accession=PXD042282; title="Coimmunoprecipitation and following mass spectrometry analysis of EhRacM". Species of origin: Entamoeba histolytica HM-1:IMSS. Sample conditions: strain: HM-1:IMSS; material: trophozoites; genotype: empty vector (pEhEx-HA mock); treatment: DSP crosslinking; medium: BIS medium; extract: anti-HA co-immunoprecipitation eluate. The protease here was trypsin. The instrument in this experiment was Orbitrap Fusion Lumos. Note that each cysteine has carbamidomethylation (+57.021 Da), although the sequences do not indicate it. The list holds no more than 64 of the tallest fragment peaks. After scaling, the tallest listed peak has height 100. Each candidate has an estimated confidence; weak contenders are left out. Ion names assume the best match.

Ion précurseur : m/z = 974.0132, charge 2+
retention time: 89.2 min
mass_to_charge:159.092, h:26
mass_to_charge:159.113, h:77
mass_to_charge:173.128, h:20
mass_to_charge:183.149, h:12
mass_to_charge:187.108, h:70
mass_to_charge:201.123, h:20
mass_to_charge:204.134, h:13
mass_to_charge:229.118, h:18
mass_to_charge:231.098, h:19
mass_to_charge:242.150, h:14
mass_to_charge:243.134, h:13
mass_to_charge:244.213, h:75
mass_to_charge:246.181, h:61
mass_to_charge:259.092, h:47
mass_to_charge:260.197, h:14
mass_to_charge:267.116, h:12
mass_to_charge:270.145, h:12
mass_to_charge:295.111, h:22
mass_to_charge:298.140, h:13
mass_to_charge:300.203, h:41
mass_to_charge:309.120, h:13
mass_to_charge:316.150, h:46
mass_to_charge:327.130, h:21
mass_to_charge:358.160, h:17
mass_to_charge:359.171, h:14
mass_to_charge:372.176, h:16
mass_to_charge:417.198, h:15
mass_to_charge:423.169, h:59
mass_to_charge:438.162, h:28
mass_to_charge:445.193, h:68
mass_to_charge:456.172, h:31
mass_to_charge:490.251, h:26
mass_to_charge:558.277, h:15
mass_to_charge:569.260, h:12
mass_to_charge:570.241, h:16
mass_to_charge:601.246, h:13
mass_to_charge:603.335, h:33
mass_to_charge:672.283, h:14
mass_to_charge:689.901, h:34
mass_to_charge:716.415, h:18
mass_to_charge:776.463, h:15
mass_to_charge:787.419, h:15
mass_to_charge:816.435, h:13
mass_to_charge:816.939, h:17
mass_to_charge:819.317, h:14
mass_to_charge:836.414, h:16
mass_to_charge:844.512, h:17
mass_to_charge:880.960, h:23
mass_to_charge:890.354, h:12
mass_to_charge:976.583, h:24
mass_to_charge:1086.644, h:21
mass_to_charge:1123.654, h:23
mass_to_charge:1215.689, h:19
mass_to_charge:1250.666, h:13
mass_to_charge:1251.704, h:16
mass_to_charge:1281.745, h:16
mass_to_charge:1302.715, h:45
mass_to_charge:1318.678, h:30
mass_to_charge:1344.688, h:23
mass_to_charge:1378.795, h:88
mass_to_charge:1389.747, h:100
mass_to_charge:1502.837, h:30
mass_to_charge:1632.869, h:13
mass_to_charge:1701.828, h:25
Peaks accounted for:
- y2 +VK, 246.181
- y4 +ED, 490.251
- y5 +I, 603.335
- y6 +I, 716.415
- y7 +K, 844.512
- y9 +IE, 1086.644
- y10 +E, 1215.689
- y11 +S, 1302.715
- y12 +S, 1389.747
- y13 +L, 1502.837
- y14++ +E, 816.435
- y15++ +E, 880.960
- b2 +SV, 187.108
- b3 +E, 316.150
- b4 +E, 445.193
- b5 +L, 558.277
- b12, 1344.688
- b15 +IED, 1701.828
- b3-H2O, 298.140
- a2, 159.113
- a4, 417.198
- int LS-CO, 173.128
- int LS, 201.123
- int VE, 229.118
- int EE-CO, 231.098
- int EL, 243.134
- int EE, 259.092
- int VEE, 358.160
- int EEL, 372.176
- y14++ 13C, 816.939
Ranking:
#1 SVEELSSEIEKIIEDVK, very high
Chemical formula: C84H143N19O33
Precursor error: +1.2 ppm
Matched intensity: 54%
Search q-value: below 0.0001
Protein match: ethanolamine kinase (EHI_152340, C4LSS1)
Protein's organism: Entamoeba histolytica